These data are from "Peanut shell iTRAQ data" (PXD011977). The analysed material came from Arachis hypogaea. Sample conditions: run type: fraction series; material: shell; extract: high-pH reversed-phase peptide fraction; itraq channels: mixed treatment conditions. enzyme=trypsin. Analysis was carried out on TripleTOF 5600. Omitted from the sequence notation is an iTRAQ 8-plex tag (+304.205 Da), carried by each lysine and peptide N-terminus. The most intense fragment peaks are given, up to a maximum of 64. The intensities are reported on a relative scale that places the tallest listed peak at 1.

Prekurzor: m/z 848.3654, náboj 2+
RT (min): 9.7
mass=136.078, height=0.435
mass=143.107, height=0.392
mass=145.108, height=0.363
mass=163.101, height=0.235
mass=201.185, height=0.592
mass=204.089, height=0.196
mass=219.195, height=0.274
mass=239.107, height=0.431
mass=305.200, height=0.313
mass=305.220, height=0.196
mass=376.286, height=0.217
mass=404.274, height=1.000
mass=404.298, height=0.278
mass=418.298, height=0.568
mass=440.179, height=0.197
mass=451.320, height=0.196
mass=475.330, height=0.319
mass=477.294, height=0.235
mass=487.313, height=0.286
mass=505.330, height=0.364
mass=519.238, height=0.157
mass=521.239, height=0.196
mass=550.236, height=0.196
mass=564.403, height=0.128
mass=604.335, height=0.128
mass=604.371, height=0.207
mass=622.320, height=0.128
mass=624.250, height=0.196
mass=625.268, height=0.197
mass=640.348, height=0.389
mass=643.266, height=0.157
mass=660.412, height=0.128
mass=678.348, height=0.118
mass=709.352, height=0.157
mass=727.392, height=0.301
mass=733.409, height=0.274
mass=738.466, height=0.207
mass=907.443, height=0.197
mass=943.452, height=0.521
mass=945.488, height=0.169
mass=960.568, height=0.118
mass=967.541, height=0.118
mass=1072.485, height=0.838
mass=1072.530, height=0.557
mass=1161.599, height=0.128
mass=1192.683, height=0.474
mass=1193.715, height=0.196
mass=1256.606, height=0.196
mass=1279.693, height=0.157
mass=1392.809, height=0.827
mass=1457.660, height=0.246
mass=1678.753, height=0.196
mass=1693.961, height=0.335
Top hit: TAYSTDEPSSGGYG, probability 0.99
Chemical formula: C65[13C]7H106N17[15N]O29 | Matched intensity: 20% | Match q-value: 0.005 | Observed mass: 1694.716 Da | Cleavage: one end was not made by the enzyme | Residues the ladder does not order: T1-A2, T5-D6, P8-S9, S10-G12, Y13-G14
Peak annotations:
y5 440.179
b2 477.294
b3 640.348
b4 727.392
b6 943.452
b7 1072.530
b9 1256.606
b12 1457.660
imm(Y) 136.078